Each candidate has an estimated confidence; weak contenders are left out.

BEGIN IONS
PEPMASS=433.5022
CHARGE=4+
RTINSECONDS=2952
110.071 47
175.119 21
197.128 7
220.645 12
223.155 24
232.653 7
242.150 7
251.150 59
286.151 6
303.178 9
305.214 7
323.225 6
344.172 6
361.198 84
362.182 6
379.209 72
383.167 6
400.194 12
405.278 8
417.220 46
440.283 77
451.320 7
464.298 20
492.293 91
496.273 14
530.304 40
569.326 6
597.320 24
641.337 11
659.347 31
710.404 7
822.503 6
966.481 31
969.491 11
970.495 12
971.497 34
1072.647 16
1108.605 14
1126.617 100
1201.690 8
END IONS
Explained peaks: 175.119 [y1]; 303.178 [y2]; 417.220 [y3]; 530.304 [y4]; 659.347 [y5]; 1072.647 [b6]; 1201.690 [b7]; 286.151 [y2-NH3]; 400.194 [y3-NH3]; 641.337 [y5-H2O]; 110.071 [imm(H)]; 305.214 [cleaved tag]
Match: (tmtpro)-HLQIIYEINQR (confidence 99%)
Theoretical neutral mass: 1729.9800 Da | Precursor mass error: -0.2 ppm | Matched intensity: 25% | Bonds covered: 5 of 10 | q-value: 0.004 | Residues the ladder does not order: H1-Y6

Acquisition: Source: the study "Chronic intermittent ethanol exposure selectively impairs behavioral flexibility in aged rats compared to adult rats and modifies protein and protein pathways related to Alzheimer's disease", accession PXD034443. Sample species: Rattus norvegicus. Sample details: material: hippocampus; time: young adult (8 weeks old at start); tmt mix: ethanol gavage and water gavage rats; fraction: 10. Protease: trypsin. Spectrometer: Q Exactive HF.